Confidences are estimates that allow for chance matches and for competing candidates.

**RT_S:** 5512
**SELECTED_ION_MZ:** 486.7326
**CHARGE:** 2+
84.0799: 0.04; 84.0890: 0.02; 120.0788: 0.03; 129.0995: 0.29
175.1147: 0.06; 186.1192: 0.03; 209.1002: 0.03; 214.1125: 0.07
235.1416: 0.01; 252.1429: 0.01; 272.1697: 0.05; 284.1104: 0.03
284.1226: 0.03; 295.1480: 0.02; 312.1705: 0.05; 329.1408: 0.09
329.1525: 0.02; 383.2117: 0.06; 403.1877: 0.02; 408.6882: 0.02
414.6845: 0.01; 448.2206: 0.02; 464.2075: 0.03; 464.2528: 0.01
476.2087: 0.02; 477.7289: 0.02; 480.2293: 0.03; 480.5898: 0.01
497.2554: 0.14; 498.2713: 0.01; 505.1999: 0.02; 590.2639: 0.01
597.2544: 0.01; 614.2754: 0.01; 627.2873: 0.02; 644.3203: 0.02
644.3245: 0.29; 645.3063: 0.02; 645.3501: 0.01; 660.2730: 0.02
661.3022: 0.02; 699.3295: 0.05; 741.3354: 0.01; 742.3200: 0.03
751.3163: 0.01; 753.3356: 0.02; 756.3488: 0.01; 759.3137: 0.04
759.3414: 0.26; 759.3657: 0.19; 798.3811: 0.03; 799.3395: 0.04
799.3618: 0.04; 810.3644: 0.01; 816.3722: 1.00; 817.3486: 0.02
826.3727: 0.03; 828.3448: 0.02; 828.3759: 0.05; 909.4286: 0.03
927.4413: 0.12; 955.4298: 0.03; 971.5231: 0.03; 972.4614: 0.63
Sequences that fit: {"[Carbamidomethyl]-VGDFNAHR": "85%", "none of these": "15%"}
Modified residues: carbamidomethylation on the N-terminus | Monoisotopic mass: 971.4573 Da | Mass error: -6.9 ppm | Matched intensity: 72% | Neutral mass: 971.451 Da
Peak identities: 120.0788 is immonium F; 129.0995 is a1; 175.1147 is y1; 186.1192 is a2; 209.1002 is AH internal; 295.1480 is y2-17; 312.1705 is y2; 329.1408 is b3; 383.2117 is y3; 408.6882 is y7(2+); 476.2087 is b4; 477.7289 is precursor-18(2+); 480.2293 is y4-17; 497.2554 is y4; 590.2639 is b5; 627.2873 is y5-17; 644.3245 is y5; 661.3022 is b6; 741.3354 is y6-18; 742.3200 is y6-17; 759.3414 is y6; 799.3395 is y7-17; 816.3722 is y7; 972.4614 is precursor

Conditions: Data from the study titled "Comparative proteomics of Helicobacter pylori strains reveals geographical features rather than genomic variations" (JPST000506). Experimental condition: organism: Helicobacter pylori. For digestion, trypsin was used.